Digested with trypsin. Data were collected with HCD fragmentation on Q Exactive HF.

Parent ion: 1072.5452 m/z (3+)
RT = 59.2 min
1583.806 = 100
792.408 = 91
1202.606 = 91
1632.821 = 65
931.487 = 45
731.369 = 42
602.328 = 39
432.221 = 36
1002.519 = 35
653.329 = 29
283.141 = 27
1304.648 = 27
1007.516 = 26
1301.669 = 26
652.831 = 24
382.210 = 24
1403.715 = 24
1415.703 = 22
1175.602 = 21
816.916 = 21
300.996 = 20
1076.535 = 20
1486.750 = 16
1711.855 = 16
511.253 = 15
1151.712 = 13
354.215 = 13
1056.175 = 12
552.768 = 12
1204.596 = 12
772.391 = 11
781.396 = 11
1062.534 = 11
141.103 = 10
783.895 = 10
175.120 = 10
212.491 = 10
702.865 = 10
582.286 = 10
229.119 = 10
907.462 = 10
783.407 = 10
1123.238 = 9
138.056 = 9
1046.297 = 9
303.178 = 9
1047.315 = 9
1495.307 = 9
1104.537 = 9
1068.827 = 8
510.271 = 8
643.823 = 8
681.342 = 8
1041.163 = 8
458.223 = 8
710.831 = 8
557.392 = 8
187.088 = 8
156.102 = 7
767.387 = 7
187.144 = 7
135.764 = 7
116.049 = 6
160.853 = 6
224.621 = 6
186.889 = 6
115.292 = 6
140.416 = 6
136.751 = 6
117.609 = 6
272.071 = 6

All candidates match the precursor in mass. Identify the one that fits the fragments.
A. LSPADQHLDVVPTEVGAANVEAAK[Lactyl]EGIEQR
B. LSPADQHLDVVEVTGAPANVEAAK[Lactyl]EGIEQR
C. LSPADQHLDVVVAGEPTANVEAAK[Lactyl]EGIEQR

Choose B, LSPADQHLDVVEVTGAPANVEAAK[Lactyl]EGIEQR.

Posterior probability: 0.90
Peak assignments:
175.120 y1
229.119 int LD
283.141 int PAN
303.178 y2
382.210 int PANV
432.221 y3
458.223 int AK[Lactyl]EG
511.253 int PANVE
582.286 int PANVEA
602.328 y5
643.823 b12-H2O++
652.831 b12++
653.329 b12++ 13C
731.369 y6
772.391 b15-H2O++
781.396 b15++
783.407 y14-H2O++
783.895 y14-NH3++
792.408 y14++
816.916 b16++
931.487 y7
1002.519 y8
1007.516 b20++
1076.535 b10
1175.602 b11
1202.606 y10
1301.669 y11
1304.648 b12
1403.715 b13
1415.703 y12
1486.750 y13
1583.806 y14
1632.821 b16
1711.855 y16